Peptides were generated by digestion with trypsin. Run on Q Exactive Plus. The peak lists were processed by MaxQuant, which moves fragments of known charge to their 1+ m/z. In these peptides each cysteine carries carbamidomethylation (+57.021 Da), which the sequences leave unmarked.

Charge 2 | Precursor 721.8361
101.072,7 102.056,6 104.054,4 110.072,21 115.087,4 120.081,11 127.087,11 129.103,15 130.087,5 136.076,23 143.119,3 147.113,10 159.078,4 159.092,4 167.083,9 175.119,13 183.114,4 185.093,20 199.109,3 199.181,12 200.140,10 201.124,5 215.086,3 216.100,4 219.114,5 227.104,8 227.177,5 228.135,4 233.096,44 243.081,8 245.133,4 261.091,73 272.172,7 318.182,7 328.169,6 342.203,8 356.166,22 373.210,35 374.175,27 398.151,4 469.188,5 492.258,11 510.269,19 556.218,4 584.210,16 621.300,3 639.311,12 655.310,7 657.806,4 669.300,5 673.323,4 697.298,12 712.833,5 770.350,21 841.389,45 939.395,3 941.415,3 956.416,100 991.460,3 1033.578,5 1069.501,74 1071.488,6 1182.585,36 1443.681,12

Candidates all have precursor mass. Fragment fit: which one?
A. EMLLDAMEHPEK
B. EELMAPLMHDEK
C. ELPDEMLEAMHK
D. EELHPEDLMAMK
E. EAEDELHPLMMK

Option A.

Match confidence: secure
Peak labels: 147.113 y1 | 373.210 y3 | 510.269 y4 | 639.311 y5 | 770.350 y6 | 841.389 y7 | 956.416 y8 | 1069.501 y9 | 1182.585 y10 | 261.091 b2 | 374.175 b3 | 673.323 b6 | 129.103 y1-H2O | 130.087 y1-NH3 | 492.258 y4-H2O | 621.300 y5-H2O | 939.395 y8-NH3 | 243.081 b2-H2O | 356.166 b3-H2O | 655.310 b6-H2O | 102.056 a1 | 233.096 a2 | 712.833 parent-H2O++ | 199.109 internal PE-CO | 199.181 internal LL-CO | 227.104 internal PE | 227.177 internal LL | 245.133 internal ML | 342.203 internal LLD | 398.151 internal MEH | 469.188 internal AMEH | 104.054 imm M | 110.072 imm H